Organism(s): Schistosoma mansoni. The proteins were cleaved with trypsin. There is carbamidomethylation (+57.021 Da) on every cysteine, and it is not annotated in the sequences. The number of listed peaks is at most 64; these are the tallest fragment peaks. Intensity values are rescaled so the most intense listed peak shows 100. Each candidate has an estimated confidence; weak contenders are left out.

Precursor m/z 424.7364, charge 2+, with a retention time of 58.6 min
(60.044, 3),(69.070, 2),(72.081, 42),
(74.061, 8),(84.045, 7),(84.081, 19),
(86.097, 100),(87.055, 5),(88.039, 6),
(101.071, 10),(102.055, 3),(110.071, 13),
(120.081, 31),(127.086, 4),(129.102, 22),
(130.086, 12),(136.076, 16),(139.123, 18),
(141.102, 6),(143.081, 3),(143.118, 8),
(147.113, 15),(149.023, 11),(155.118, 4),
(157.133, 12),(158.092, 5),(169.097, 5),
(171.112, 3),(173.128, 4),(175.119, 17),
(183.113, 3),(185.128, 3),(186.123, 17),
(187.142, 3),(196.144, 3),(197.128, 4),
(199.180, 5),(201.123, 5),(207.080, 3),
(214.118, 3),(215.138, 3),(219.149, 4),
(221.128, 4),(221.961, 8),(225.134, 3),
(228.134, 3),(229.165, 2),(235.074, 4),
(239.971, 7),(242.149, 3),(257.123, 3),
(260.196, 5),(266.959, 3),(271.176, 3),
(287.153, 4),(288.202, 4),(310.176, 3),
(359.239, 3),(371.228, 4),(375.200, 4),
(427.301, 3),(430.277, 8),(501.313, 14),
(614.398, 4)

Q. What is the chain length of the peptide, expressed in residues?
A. 8 amino acid residues.

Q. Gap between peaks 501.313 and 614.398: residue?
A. Observed difference: 113.085. Matching residue: leucine or isoleucine (L/I). Residue mass: 113.084.

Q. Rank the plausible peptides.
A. M(ox)SLAAAIR
Posterior probability: 99%
Close rivals: nothing close

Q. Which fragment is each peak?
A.
ion	m/z
imm. S	60.044
imm. L/I	86.097
y1-NH3	158.092
y1	175.119
a2	207.080
internal AAA	214.118
b2	235.074
y2-NH3	271.176
y2	288.202
y3	359.239
y4	430.277
y5	501.313
y6	614.398